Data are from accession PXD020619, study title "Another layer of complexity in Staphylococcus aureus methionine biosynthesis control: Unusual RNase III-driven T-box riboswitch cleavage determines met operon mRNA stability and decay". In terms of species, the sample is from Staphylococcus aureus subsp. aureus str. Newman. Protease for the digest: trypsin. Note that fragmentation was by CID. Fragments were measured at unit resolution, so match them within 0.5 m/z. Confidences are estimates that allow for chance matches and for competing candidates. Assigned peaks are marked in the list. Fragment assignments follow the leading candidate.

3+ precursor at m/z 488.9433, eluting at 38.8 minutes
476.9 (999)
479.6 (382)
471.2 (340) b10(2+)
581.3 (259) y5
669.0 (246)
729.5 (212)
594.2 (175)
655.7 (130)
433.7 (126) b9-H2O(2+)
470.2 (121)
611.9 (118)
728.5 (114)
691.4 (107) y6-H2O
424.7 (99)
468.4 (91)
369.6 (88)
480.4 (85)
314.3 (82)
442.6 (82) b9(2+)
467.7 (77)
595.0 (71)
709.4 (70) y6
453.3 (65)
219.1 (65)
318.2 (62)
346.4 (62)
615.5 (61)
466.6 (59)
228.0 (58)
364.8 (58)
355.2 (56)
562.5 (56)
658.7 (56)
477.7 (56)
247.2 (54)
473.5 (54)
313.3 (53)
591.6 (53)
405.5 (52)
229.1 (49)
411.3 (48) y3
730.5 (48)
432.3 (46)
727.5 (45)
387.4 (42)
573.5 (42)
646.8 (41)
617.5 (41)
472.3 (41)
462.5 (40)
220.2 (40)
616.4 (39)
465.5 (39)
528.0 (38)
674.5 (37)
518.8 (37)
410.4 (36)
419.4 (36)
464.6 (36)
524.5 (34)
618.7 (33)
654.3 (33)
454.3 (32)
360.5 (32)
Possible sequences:
- K(+8)GGVFGTTQGLQQK(+8) (outside chance, 30%)